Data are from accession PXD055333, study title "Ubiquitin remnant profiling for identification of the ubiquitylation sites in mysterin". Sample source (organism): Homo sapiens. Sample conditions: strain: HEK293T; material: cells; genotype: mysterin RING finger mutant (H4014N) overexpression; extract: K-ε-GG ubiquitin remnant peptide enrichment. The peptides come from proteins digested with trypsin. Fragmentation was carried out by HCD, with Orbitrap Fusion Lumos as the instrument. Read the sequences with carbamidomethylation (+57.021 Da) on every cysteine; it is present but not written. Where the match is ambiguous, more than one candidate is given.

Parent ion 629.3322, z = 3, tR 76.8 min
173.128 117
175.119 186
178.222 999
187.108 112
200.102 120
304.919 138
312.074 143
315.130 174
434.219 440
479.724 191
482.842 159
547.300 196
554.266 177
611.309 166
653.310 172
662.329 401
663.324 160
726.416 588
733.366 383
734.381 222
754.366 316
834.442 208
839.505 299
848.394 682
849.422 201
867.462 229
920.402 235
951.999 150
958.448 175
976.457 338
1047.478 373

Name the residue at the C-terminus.
It is arginine (R).

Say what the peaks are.
175.119 (y(1)), 434.219 (y(3)), 547.300 (y(4)), 662.329 (y(5)), 733.366 (y(6)), 848.394 (y(7)), 976.457 (y(8)), 1047.478 (y(9)), 726.416 (b(6)), 839.505 (b(7)), 958.448 (y(8)-H2O), 479.724 (y(8)-H2O++), 200.102 (int. AQ), 315.130 (int. AQD)

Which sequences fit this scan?
GK(gg)VVDLLAQDADIVCR
Chance of being right: 0.99
Runners-up: none

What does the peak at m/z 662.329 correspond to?
The peak at m/z 662.329 comes from y(5), that is, the last 5 residues (DIVCR), charge 1+.